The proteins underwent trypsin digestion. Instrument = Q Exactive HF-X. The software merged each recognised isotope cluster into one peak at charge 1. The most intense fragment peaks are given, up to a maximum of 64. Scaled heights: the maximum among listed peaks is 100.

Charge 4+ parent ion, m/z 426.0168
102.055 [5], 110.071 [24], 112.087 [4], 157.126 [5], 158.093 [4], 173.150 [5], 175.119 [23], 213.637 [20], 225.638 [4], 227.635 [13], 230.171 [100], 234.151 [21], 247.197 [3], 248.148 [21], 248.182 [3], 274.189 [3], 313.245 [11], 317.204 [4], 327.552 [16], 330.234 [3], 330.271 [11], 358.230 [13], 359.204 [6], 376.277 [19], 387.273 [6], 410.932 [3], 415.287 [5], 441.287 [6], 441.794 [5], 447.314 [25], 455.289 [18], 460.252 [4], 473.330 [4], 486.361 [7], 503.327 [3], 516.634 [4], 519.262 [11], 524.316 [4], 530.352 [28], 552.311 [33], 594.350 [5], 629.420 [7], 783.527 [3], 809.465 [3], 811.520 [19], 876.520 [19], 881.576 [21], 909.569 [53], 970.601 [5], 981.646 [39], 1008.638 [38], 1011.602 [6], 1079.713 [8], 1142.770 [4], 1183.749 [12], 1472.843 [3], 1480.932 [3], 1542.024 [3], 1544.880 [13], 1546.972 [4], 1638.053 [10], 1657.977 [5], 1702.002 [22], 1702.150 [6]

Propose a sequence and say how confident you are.
[+229.1629]-QHGK[+229.1629]VVM[+15.9949]AK[+229.1629]
Confidence: very strong

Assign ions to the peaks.
230.171 is intact tag; 909.569 is b4; 1008.638 is b5; 552.311 is b3; 530.352 is y3-CH4SO; 447.314 is y2; 110.071 is imm(H); 881.576 is a4; 248.148 is b2²⁺; 376.277 is y1; 455.289 is b4²⁺; 358.230 is b1; 629.420 is y4-CH4SO; 594.350 is y3; 524.316 is a3; 1142.770 is y7-CH4SO; 330.234 is a1

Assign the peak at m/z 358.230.
m/z 358.230 = b1; the first residue (Q), charge 1+.

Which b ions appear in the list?
b1, b2, b3, b4 and b5.

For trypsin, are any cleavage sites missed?
The enzyme failed to cut after K4, giving a count of 1.